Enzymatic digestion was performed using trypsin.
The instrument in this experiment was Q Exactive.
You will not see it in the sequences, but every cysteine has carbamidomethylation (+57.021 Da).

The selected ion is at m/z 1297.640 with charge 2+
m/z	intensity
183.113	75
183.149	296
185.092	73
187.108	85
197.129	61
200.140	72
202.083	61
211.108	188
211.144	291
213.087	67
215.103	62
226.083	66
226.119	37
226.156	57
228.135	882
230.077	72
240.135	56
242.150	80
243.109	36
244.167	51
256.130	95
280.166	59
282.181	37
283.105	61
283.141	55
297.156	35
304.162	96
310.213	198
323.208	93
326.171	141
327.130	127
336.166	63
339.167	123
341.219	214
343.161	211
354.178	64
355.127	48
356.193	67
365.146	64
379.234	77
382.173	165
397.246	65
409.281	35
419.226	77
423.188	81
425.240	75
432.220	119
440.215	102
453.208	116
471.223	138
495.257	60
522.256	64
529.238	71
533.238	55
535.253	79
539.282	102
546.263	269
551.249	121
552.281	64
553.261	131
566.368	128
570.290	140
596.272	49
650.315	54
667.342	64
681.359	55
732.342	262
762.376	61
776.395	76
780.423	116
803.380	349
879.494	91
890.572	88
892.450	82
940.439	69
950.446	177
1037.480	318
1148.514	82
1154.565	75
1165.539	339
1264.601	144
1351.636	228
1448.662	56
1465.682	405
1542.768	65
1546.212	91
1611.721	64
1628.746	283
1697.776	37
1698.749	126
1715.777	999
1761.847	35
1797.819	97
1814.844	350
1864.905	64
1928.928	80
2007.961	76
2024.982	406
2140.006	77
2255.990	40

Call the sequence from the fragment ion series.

Converting the precursor at m/z 1297.640 (2+) to neutral mass gives 2593.265 Da.

Reading the y ions from the C-terminus, with water plus a proton (19.018) as the start:
y2 304.162: +285.144 = a gap (could be E + R, or V + W, in either order)
y3 432.220: +128.058 = Q
y4 546.263: +114.043 = N
y5 732.342: +186.079 = W
y6 803.380: +71.038 = A
y7 950.446: +147.066 = F
y8 1037.480: +87.034 = S
y9 1165.539: +128.059 = Q
y10 1264.601: +99.062 = V
y11 1351.636: +87.035 = S
y12 1465.682: +114.046 = N
y13 1628.746: +163.064 = Y
y14 1715.777: +87.031 = S
y15 1814.844: +99.067 = V
y17 2024.982: +210.138 = a gap (could be L/I + P, in either order)
y18 2140.006: +115.024 = D
Going from the last y ion to the whole peptide (MH+): 454.27 = residues left unassigned

b series from the N-terminal end, starting value H+ (1.007):
b2 228.135: +227.128 = a gap (could be A + R, or L/I + N, or Q + V, in either order)
b3 341.219: +113.084 = L/I
b5 570.290: +229.071 = a gap (could be D + N, in either order)
b6 667.342: +97.052 = P
b7 780.423: +113.081 = L/I
b8 879.494: +99.071 = V

b 341.219 plus y 2140.006 differs from the neutral mass plus two protons by 114.06 = N

That gives {227.128}LNDPLVSYNSVQSFAWNQ{285.144}; these steps do not settle the rest. L stands for leucine or isoleucine, which have the same mass.

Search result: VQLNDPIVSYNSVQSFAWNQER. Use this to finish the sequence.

Gap 227.128 -> VQ (227.127)
Gap 285.144 -> ER (285.144)
The whole peptide comes to 2593.256 Da, against 2593.265 measured.

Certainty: very strong
Fragment ions:
internal PI-CO	183.149
internal DP-CO	185.092
internal VS	187.108
a2	200.140
internal NS	202.083
b2-NH3	211.108
internal PI	211.144
internal DP	213.087
b2	228.135
internal ND	230.077
internal QL	242.150
internal NQ	243.109
y2	304.162
internal PIV	310.213
b3-H2O	323.208
internal DPI	326.171
internal NDP	327.130
b3	341.219
internal LND	343.161
internal QLN	356.193
internal SYN	365.146
internal PIVS	397.246
internal DPIV	425.240
y3	432.220
internal LNDP	440.215
internal QLND	471.223
y4-NH3	529.238
y4	546.263
b5-H2O	552.281
b5-NH3	553.261
b5	570.290
b6-NH3	650.315
b6	667.342
y5	732.342
b7	780.423
y6	803.380
b8	879.494
y7	950.446
y8	1037.480
y9-NH3	1148.514
y9	1165.539
y10	1264.601
y11	1351.636
y12-NH3	1448.662
y12	1465.682
y13-NH3	1611.721
y13	1628.746
y14-H2O	1697.776
y14-NH3	1698.749
y14	1715.777
y15-NH3	1797.819
y15	1814.844
y17-NH3	2007.961
y17	2024.982
y18	2140.006